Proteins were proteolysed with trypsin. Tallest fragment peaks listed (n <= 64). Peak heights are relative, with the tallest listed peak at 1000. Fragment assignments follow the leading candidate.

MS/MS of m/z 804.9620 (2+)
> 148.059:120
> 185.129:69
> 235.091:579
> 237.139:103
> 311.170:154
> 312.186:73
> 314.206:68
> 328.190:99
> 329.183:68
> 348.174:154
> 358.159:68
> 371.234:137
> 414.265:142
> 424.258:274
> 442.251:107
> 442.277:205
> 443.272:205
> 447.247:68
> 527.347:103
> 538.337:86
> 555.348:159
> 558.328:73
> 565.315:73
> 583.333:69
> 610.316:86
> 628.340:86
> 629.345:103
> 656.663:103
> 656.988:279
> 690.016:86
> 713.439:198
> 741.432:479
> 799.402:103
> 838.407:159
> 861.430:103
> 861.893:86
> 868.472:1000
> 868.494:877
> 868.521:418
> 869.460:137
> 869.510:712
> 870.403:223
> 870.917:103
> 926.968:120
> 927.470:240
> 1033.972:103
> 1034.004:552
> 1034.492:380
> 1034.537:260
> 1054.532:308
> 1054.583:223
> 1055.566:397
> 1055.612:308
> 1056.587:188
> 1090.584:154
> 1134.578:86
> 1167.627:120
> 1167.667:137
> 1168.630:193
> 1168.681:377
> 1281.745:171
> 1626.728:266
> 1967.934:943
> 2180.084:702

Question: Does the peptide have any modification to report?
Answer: No reportable modification.

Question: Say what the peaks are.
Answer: y3 +PVR at 371.234, y4 +A at 442.277, y8 at 868.494, y9 +W at 1054.583, y10 +L at 1167.667, b2 +LA at 185.129, b4 +GS at 329.183, b6 +LL at 555.348, b7 +W at 741.432, b11 at 1167.627, b4-18 at 311.170, b5-18 at 424.258, a7 at 713.439

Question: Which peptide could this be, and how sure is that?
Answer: LAGSLLWPLTDAPVR (0.99)